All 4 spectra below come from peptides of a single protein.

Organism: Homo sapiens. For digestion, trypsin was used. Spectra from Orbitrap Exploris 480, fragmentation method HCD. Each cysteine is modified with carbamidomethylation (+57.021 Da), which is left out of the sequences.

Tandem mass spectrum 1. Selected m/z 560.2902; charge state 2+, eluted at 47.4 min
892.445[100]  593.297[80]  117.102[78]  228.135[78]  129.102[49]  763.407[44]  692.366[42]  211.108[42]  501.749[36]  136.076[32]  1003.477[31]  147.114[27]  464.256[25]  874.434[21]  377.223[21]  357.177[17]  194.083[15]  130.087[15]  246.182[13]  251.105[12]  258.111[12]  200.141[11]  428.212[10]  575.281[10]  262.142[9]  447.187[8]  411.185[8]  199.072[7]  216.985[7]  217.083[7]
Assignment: VQEAVESMVK
ID confidence: 0.99
Ions assigned: y1-18 at 129.10; y1-17 at 130.09; y1 at 147.11; internal-ES-18 at 199.07; a2 at 200.14; b2-17 at 211.11; internal-ES at 217.08; b2 at 228.14; y2 at 246.18; internal-QE at 258.11; b3 at 357.18; y3 at 377.22; b4-17 at 411.19; b4 at 428.21; y4 at 464.26; y9-18^2 at 501.75; y5-18 at 575.28; y5 at 593.30; y6 at 692.37; y7 at 763.41; y8-18 at 874.43; y8 at 892.45; y9-17 at 1003.48

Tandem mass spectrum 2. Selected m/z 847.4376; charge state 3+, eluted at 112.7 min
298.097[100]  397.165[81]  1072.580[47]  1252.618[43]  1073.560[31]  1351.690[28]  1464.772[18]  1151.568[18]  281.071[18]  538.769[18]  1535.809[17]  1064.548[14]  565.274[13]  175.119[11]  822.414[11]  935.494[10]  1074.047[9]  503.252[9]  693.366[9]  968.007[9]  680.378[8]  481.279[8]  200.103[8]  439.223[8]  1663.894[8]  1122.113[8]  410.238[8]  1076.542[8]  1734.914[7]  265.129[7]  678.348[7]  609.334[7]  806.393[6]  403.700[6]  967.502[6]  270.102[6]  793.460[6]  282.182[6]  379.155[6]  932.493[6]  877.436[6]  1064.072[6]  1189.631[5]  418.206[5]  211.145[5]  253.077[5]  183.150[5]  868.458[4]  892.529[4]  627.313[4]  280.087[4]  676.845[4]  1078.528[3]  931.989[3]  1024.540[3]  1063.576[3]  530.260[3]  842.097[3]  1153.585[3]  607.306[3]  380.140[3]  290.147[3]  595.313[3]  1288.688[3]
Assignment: CHVPLAQAQALVTSELEKFQDR
ID confidence: 0.99
Ions assigned: y1 at 175.12; internal-PL-28 at 183.15; internal-AQ at 200.10; internal-PL at 211.15; a2 at 270.10; b2-18 at 280.09; internal-PLA at 282.18; y2 at 290.15; b2 at 298.10; b3-18 at 379.16; b3 at 397.17; b7^2 at 403.70; internal-PLAQ at 410.24; y3 at 418.21; b8^2 at 439.22; internal-PLAQA at 481.28; b9^2 at 503.25; b10-17^2 at 530.26; b10^2 at 538.77; y4 at 565.27; b11^2 at 595.31; b5 at 607.31; internal-PLAQAQ at 609.33; b6 at 678.35; y5 at 693.37; b7 at 806.39; y6 at 822.41; b8 at 877.44; y16^2 at 931.99; y16^2 13C at 932.49; y7 at 935.49; y17^2 at 967.50; y17^2 13C at 968.01; y19-18^2 at 1063.58; y19-17^2 at 1064.07; y8 at 1064.55; y19^2 at 1072.58; b10 at 1076.54; y20^2 at 1122.11; y9 at 1151.57; b11 at 1189.63; y10 at 1252.62; b12 at 1288.69; y11 at 1351.69; y12 at 1464.77; y13 at 1535.81; y14 at 1663.89; y15 at 1734.91

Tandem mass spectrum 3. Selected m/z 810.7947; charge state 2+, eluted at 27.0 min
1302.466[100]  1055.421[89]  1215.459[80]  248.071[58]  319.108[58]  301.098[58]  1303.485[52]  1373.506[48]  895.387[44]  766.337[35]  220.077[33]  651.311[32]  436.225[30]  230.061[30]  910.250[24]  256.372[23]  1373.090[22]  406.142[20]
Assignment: CSASCCEDSQASMK
ID confidence: 0.99
Ions assigned: a2 at 220.08; b2-18 at 230.06; b2 at 248.07; b3-18 at 301.10; b3 at 319.11; b4 at 406.14; y4 at 436.23; y6 at 651.31; y7 at 766.34; y8 at 895.39; y9 at 1055.42; y10 at 1215.46; y11 at 1302.47; y12 at 1373.51

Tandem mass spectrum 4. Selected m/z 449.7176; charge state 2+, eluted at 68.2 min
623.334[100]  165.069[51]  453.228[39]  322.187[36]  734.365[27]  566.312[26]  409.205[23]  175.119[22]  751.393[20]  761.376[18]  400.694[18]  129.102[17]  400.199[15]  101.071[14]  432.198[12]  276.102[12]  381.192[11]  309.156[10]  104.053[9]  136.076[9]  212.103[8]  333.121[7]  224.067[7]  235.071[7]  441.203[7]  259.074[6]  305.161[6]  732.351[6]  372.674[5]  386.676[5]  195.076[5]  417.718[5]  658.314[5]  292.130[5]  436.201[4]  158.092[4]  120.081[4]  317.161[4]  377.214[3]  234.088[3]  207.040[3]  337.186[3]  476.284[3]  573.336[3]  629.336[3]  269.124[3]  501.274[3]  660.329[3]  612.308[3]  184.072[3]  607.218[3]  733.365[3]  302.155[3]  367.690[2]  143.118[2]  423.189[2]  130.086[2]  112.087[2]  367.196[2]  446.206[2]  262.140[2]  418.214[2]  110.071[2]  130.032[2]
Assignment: M[Oxidation]QGLMFR
ID confidence: 0.99
Ions assigned: imm. Q at 101.07; imm. M at 104.05; imm. R-17 at 112.09; imm. F at 120.08; y1-17 at 158.09; y1 at 175.12; b2-64 at 212.10; b2-17 at 259.07; b3-64 at 269.12; b2 at 276.10; internal-GLM at 302.16; y2-17 at 305.16; y2 at 322.19; b3 at 333.12; y6-17^2 at 367.69; p-64^2 at 417.72; a4 at 418.21; y3-17 at 436.20; p-17^2 at 441.20; b4 at 446.21; y3 at 453.23; y4 at 566.31; y5 at 623.33; y6-17 at 734.37; y6 at 751.39

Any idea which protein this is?
Protein FAM136A (FAM136A, Q96C01).

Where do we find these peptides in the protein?
VQEAVESMVK (9-18), MQGLMFR (28-34), CSASCCEDSQASMK (35-48), CHVPLAQAQALVTSELEKFQDR (57-78).

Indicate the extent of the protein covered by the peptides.
Covered: 53 of 138 residues = 38%.